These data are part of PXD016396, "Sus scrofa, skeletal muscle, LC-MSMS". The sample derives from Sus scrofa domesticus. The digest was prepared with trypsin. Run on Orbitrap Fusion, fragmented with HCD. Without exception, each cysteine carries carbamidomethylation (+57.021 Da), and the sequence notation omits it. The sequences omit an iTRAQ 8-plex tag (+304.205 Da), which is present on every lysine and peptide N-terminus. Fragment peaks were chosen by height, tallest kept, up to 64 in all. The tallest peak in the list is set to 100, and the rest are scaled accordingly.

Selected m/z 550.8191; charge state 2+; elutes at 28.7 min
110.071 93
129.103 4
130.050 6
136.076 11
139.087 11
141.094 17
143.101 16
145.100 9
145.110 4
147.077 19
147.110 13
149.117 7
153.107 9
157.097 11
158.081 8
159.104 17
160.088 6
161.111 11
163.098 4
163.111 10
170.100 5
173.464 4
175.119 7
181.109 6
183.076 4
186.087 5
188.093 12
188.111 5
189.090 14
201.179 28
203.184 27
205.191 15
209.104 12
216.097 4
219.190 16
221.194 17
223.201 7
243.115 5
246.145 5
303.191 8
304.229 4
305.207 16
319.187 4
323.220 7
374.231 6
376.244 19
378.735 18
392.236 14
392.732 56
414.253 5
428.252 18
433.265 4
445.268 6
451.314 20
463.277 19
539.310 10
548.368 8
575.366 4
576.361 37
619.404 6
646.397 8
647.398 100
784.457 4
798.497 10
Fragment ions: 147.077: y1 +Q, 246.145: y2 +V, 463.277: b2 +SA, 576.361: b3 +L, 647.398: b4 +A, 784.457: b5 +H, 392.732: b5^2, 428.252: b6^2 +A, 130.050: y1-NH3, 445.268: b2-H2O, 548.368: a3, 619.404: a4, 209.104: internal-AH, 110.071: H immonium
Plausible peptides:
1. SALAHAVQ | 98%
Modified residues: only the fixed ones
Calculated monoisotopic mass: 1099.6293 Da
Precursor error: -5.1 ppm
Explained intensity: 44%
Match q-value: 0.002
Specificity: one end was not made by the enzyme
Order not fixed by the main ion series: S1-A2